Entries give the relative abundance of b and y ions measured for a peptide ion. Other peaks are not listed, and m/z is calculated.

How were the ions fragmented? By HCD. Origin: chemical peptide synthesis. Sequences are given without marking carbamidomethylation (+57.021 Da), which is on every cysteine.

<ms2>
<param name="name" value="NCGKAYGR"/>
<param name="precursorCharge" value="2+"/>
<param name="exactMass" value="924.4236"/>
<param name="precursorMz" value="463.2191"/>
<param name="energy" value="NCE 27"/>
<MZ>175.119 232.140 275.081 326.182 332.102 395.204 406.198 466.241 531.234 594.336 651.357 811.388</MZ>
<i>0.220 0.110 0.400 0.100 0.120 0.230 0.810 0.670 0.060 0.150 1.000 0.060</i>
<annotation>"y1" "y2" "b2" "y6^2" "b3" "y3" "y7^2" "y4" "b5" "y5" "y6" "y7"</annotation>
</ms2>

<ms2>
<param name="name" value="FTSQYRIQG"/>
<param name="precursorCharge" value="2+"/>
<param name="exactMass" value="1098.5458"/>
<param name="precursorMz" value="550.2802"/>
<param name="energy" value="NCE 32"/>
<MZ>204.098 249.123 317.182 392.193 473.283 636.346 764.405 783.378 851.437 896.462 952.485</MZ>
<i>0.040 0.200 0.010 0.010 0.110 0.350 0.200 0.060 1.000 0.020 0.240</i>
<annotation>"y2" "b2" "y3" "b6^2" "y4" "y5" "y6" "b6" "y7" "b7" "y8"</annotation>
</ms2>

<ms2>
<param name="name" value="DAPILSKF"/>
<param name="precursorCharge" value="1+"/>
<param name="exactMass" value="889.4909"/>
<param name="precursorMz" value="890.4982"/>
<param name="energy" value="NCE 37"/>
<MZ>187.071 284.124 294.181 381.213 397.208 494.297 510.292 704.434 775.471</MZ>
<i>0.080 1.000 0.220 0.150 0.240 0.080 0.040 0.050 0.010</i>
<annotation>"b2" "b3" "y2" "y3" "b4" "y4" "b5" "y6" "y7"</annotation>
</ms2>

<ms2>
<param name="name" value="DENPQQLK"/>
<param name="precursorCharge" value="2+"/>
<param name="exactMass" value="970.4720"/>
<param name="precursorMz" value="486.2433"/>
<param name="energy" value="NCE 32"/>
<MZ>147.113 245.077 260.197 307.187 359.120 364.208 388.255 516.314 613.367 727.410</MZ>
<i>0.090 0.490 0.070 0.220 0.050 0.030 0.160 0.090 1.000 0.330</i>
<annotation>"y1" "b2" "y2" "y5^2" "b3" "y6^2" "y3" "y4" "y5" "y6"</annotation>
</ms2>

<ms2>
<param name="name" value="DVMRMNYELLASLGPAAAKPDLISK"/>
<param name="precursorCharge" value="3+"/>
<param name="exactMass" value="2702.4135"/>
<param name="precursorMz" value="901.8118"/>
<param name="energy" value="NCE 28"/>
<MZ>147.113 234.145 460.313 502.244 520.220 555.830 576.762 584.340 633.305 640.882 668.823 672.393 684.398 712.339 719.917 747.328 797.392 800.488 871.525 910.391 942.562 1039.434 1110.652 1152.518 1167.673 1265.602 1280.757 1336.639 1367.789 1423.671 1438.826 1536.755 1593.776</MZ>
<i>0.105 0.237 0.079 0.079 0.316 0.710 0.474 0.395 0.579 0.132 0.237 0.368 0.132 0.079 0.105 0.079 0.079 0.158 0.237 0.079 0.184 0.500 0.895 0.763 1.000 0.290 0.184 0.211 0.132 0.184 0.079 0.237 0.342</i>
<annotation>"y1" "y2" "y4" "b4" "b8^2" "y11^2" "b9^2" "y12^2" "b10^2" "y13^2" "b11^2" "y6" "y14^2" "b12^2" "y15^2" "b6" "b14^2" "y7" "y8" "b7" "y9" "b8" "y11" "b9" "y12" "b10" "y13" "b11" "y14" "b12" "y15" "b13" "b14"</annotation>
</ms2>

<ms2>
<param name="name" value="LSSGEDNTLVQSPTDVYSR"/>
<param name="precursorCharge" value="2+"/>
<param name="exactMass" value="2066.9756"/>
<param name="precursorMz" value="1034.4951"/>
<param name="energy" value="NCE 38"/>
<MZ>175.119 201.123 262.151 425.214 474.219 524.283 589.246 639.310 703.289 740.357 804.337 837.410 924.442 1016.490 1052.501 1151.569 1264.653 1365.701 1479.744 1594.771</MZ>
<i>0.230 0.060 0.180 0.320 0.040 1.000 0.050 0.130 0.010 0.050 0.050 0.740 0.920 0.040 0.690 0.810 0.350 0.130 0.070 0.030</i>
<annotation>"y1" "b2" "y2" "y3" "b5" "y4" "b6" "y5" "b7" "y6" "b8" "y7" "y8" "b10" "y9" "y10" "y11" "y12" "y13" "y14"</annotation>
</ms2>

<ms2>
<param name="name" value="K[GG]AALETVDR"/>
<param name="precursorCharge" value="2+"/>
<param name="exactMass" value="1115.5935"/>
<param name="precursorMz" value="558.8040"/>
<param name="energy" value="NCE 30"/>
<MZ>175.119 290.146 314.182 385.219 389.214 490.262 498.303 619.305 627.346 728.394 732.389 803.426 827.462 874.463 942.489</MZ>
<i>0.120 0.050 0.220 0.200 0.030 0.170 0.100 0.250 0.050 0.030 0.350 1.000 0.020 0.460 0.020</i>
<annotation>"y1" "y2" "b2" "b3" "y3" "y4" "b4" "y5" "b5" "b6" "y6" "y7" "b7" "y8" "b8"</annotation>
</ms2>